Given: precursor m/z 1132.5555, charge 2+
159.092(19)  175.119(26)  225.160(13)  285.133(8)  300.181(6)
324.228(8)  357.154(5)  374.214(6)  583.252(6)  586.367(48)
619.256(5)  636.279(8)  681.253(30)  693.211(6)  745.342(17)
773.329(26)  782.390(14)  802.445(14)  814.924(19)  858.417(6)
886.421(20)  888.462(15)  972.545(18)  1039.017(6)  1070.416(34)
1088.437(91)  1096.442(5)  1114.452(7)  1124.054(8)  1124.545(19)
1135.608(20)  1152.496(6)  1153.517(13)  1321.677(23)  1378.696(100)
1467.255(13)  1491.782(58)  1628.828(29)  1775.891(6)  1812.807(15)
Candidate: STWNFHLGGEYGITDALQVR (99%)
Share of listed intensity explained: 62%
Bonds covered: 10 of 19
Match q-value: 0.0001
Precursor neutral mass: 2263.096 Da
Order not fixed by the main ion series: S1-N4, G9-E10, G12-I13, T14-D15, A16-V19
Ion assignments:
159.092(19) [imm. W]  175.119(26) [y1]  225.160(13) [none]  285.133(8) [int(FH)]  300.181(6) [none]
324.228(8) [none]  357.154(5) [b3-H2O]  374.214(6) [none]  583.252(6) [none]  586.367(48) [y5]
619.256(5) [b5-NH3]  636.279(8) [b5]  681.253(30) [none]  693.211(6) [none]  745.342(17) [a6]
773.329(26) [b6]  782.390(14) [none]  802.445(14) [y7]  814.924(19) [y15^2]  858.417(6) [none]
886.421(20) [b7]  888.462(15) [y16^2]  972.545(18) [y9]  1039.017(6) [none]  1070.416(34) [none]
1088.437(91) [none]  1096.442(5) [none]  1114.452(7) [none]  1124.054(8) [prec-NH3^2]  1124.545(19) [none]
1135.608(20) [y10]  1152.496(6) [none]  1153.517(13) [none]  1321.677(23) [y12]  1378.696(100) [y13]
1467.255(13) [none]  1491.782(58) [y14]  1628.828(29) [y15]  1775.891(6) [y16]  1812.807(15) [none]

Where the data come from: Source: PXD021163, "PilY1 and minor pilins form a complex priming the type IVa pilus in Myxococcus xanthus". Sample source (organism): Myxococcus xanthus DK 1622. Conditions of this sample: strain: DK1622 derivative. The enzyme used for digestion was trypsin. The measurements were made on Q Exactive.